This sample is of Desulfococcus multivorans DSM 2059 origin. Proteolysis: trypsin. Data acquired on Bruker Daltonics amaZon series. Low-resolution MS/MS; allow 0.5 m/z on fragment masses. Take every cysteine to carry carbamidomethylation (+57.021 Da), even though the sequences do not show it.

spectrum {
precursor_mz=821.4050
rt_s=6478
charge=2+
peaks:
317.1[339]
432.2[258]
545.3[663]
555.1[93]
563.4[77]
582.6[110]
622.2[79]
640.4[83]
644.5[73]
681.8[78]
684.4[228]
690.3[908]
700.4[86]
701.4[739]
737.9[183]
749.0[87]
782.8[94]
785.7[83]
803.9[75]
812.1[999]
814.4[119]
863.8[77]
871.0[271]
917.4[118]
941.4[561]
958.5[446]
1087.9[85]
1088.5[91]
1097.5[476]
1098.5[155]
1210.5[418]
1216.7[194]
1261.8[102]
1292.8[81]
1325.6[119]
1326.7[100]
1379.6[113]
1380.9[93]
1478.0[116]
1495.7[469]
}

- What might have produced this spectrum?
  YVYEEEQGVLDGLK
Match confidence: very strong

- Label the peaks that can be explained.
    317.1 y3
  432.2 y4
  545.3 y5
  644.5 y6
  701.4 y7
  958.5 y9
  1216.7 y11
  1379.6 y12
  690.3 y12(2+)
  555.1 b4
  941.4 b7
  1097.5 b9
  1210.5 b10
  1325.6 b11
  1495.7 b13
  684.4 b5 or y7-NH3
  812.1 p-H2O(2+)
  1098.5 b9 iso1
  1326.7 b11 iso1

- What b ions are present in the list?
  b4, b7, b9, b10, b11 and b13.

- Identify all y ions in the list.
  y3, y4, y5, y6, y7, y9, y11 and y12.

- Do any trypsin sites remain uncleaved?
  Zero missed sites.